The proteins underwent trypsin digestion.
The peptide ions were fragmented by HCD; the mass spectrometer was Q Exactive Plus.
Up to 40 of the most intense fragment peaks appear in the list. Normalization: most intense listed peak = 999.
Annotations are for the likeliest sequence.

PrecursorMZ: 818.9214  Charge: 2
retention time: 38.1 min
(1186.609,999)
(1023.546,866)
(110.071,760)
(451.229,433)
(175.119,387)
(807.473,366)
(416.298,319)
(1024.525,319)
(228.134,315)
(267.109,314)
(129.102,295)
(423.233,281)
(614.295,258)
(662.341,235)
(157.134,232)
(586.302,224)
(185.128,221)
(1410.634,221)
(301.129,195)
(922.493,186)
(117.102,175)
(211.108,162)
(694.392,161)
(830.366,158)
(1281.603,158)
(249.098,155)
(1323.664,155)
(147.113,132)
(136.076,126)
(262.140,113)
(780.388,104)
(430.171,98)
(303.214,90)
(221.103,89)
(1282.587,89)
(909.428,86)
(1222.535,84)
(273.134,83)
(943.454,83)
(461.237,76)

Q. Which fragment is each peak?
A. 1186.61: y9, 1023.55: y8, 110.07: Imm-H, 451.23: b4, 175.12: y1, 807.47: y6, 416.30: y3, 267.11: internal EH, 423.23: a4, 614.30: b5, 662.34: y10^2, 157.13: a2, 586.30: a5, 185.13: b2, 301.13: internal HY, 922.49: y7, 694.39: y5, 830.37: b7, 249.10: internal EH-18, 1323.66: y10, 136.08: Imm-Y, 430.17: internal EHY, 303.21: y2, 273.13: internal HY-28, 943.45: b8

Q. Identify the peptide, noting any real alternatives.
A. ALEHYTDLYDIKR, probability 0.99

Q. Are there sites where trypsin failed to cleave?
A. After K12; 1 in total.

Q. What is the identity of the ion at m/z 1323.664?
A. The peak at m/z 1323.664 is y10: the last 10 residues (HYTDLYDIKR), charge 1+.

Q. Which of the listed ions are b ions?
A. b2, b4, b5, b7 and b8.

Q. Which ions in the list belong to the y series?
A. y1, y2, y3, y5, y6, y7, y8, y9 and y10.